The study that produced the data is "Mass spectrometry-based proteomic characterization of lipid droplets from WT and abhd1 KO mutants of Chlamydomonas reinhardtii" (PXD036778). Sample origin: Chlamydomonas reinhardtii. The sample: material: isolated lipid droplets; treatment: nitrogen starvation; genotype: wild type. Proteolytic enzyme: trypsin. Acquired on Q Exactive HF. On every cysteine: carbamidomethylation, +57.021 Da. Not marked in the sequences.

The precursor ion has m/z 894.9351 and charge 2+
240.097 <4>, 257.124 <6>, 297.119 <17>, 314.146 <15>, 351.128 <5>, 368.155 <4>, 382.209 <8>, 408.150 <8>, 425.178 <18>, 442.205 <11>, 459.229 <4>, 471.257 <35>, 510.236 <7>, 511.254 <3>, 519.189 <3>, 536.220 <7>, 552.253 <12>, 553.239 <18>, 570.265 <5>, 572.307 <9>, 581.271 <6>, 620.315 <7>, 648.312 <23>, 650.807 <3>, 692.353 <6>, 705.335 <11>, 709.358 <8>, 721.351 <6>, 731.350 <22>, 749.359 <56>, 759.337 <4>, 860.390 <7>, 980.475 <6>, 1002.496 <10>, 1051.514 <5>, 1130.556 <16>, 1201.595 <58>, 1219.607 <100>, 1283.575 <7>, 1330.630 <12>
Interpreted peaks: 471.257 = y5, 572.307 = y6 +T, 709.358 = y7 +H, 980.475 = y10 +AAE, 1051.514 = y11 +A, 1219.607 = y13 +PA, 314.146 = b3 +QGQ, 442.205 = b4 +Q, 570.265 = b5 +Q, 1201.595 = y13-18, 1330.630 = y14-17, 297.119 = b3-17, 425.178 = b4-17, 552.253 = b5-18, 553.239 = b5-17, 650.807 = b13-18^2, 257.124 = internal QQ, 368.155 = internal EHT, 382.209 = internal PGVQ, 511.254 = internal PAAAAE
Hits:
- QGQQQPAAAAEHTPGVQA (confidence 90%)
PTMs: none
Theoretical neutral mass: 1787.8551 Da
Mass error: +0.3 ppm
Explained intensity: 62%
Backbone bonds with an ion: 8 of 17
Residues whose order the peaks leave open: Q1-Q3, P6-A7, A9-E11, P14-A18